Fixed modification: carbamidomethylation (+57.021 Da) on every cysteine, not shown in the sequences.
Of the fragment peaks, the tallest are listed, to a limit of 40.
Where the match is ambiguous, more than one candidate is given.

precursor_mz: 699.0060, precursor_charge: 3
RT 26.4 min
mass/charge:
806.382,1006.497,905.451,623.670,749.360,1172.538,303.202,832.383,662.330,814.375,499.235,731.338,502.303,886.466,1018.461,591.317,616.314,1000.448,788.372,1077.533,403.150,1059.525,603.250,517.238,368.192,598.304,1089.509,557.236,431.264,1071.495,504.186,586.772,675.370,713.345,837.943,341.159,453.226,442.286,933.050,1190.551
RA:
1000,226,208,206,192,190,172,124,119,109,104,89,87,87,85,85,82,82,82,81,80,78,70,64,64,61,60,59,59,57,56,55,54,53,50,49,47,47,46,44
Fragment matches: 303.202 y3 | 431.264 y4 | 502.303 y5 | 662.330 y6 | 749.360 y7 | 806.382 y8 | 905.451 y9 | 453.226 y9²⁺ | 1006.497 y10 | 1077.533 y11 | 517.238 b6 | 616.314 b7 | 731.338 b8 | 832.383 b9 | 1018.461 b10 | 1089.509 b11 | 1190.551 b12 | 788.372 y8-H2O | 1059.525 y11-H2O | 368.192 b5-H2O | 499.235 b6-H2O | 598.304 b7-H2O | 814.375 b9-H2O | 1000.448 b10-H2O | 1071.495 b11-H2O | 1172.538 b12-H2O
Possible sequences:
  VGAGTMVDTWATVGSCAQVGK (0.99)
Mods: only the fixed ones
Elemental formula: C88H143N25O30S2
Precursor mass error: +4.2 ppm
Observed mass: 2093.996 Da

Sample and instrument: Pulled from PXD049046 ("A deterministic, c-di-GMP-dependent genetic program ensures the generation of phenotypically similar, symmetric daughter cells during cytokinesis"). In terms of species, the sample is from Myxococcus xanthus. Digestion protease: trypsin. MS2 spectra: HCD, acquired on Orbitrap Exploris 480.